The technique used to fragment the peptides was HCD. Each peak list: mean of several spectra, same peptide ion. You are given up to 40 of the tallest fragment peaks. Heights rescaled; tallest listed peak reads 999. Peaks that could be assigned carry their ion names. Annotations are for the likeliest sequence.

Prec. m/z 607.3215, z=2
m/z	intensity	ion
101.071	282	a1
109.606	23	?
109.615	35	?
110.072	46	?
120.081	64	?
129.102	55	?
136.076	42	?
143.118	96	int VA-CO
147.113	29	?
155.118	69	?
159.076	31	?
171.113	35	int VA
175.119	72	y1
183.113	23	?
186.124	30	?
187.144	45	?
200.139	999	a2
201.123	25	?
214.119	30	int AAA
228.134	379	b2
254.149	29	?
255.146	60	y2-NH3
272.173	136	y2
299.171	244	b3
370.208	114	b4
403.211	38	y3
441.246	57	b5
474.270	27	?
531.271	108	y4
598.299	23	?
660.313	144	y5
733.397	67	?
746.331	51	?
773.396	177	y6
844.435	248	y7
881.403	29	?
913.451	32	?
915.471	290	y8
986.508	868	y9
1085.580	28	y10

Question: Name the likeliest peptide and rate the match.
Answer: [Carbamidomethyl]-AVAAALEQMPR
How sure: confident

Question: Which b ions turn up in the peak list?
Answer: b2, b3, b4 and b5.

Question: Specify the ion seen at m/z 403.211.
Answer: The peak at m/z 403.211 is y3: the last 3 residues (MPR), charge 1+.

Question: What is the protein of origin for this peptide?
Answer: Dihydrolipoyllysine-residue acetyltransferase component of pyruvate dehydrogenase complex (aceF, P06959), residues 466 to 476.

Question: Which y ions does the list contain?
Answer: y1, y2, y3, y4, y5, y6, y7, y8, y9 and y10.